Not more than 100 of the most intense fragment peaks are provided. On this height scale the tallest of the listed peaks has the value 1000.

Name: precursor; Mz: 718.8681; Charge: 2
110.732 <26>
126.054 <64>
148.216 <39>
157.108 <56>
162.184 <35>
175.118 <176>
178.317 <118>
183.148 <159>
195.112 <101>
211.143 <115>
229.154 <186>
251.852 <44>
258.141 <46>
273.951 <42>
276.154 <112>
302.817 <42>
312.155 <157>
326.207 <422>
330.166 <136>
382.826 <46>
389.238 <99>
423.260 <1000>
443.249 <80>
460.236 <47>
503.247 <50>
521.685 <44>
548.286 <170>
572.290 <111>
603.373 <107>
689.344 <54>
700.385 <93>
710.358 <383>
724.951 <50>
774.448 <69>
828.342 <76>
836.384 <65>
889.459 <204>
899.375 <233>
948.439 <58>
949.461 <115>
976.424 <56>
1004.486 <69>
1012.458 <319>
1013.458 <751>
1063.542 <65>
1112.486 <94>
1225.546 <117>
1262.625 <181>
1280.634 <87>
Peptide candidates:
  RYLDLIMNQDR | 0.99
PTMs: none
Chemical formula: C61H101N19O19S
Calculated monoisotopic mass: 1435.7242 Da
Cleavages seen: 5 of 10
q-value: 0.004
Observed mass: 1435.722 Da
Order taken from the database: Y2-L3, M7-D10
What each peak is: y1 175.118; y7 889.459; y8 1004.486; y10 1280.634; b4 548.286; b6 774.448; b10 1262.625; y1-H2O 157.108; precursor-NH3(2+) 710.358

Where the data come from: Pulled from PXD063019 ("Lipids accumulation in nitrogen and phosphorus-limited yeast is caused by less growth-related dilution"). The study covers Yarrowia lipolytica and Rhodotorula toruloides. Conditions of this sample: strain: IFO0880; material: cells; method: label-free data-dependent acquisition, Orbitrap Fusion Lumos. The proteins underwent trypsin digestion. How were the ions fragmented? By HCD.